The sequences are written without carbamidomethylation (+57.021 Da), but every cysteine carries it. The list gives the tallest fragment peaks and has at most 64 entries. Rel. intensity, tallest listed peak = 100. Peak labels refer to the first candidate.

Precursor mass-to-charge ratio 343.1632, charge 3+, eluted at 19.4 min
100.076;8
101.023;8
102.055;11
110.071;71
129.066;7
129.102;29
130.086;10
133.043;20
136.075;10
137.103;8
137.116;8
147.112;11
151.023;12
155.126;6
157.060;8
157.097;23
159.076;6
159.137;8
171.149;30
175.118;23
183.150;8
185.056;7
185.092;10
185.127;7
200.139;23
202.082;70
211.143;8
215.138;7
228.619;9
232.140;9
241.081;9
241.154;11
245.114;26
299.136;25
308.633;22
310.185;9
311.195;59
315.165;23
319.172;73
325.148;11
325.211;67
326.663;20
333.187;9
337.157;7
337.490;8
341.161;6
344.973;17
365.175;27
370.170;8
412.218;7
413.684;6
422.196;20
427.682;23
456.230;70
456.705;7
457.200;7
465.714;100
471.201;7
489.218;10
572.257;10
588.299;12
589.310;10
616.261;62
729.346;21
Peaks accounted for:
  175.118 y1
  232.140 y2
  319.172 y3
  456.230 y4
  228.619 y4++
  616.261 y5
  308.633 y5++
  729.346 y6
  365.175 y6++
  422.196 y7++
  465.714 y8++
  185.092 b2
  299.136 b3
  412.218 b4
  413.684 y7-NH3++
  456.705 y8-H2O++
  457.200 y8-NH3++
  157.097 a2
  337.157 precursor-H2O+++
  337.490 precursor-NH3+++
  202.082 SN internal
  315.165 SNL internal
  110.071 immonium H
  133.043 immonium C(cam)
Best match: PSNLCHSGR 99%
Modifications: only the fixed ones; Calculated mass: 1026.4665 Da; Precursor error: +1.2 ppm; Explained intensity: 56%; Backbone bonds with an ion: 8 of 8; From protein: Eukaryotic peptide chain release factor GTP-binding subunit ERF3B (GSPT2, Q8IYD1); Protein positions: 512-520; Observed mass: 1026.468 Da; Residues whose order the peaks leave open: none

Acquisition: Sample origin: Homo sapiens. The sample: material: prostate tissue (FFPE radical prostatectomy); extract: whole cell protein extract, SAX fractionated; method: Super-SILAC spike-in reference, Q Exactive. Method used for fragmentation: HCD.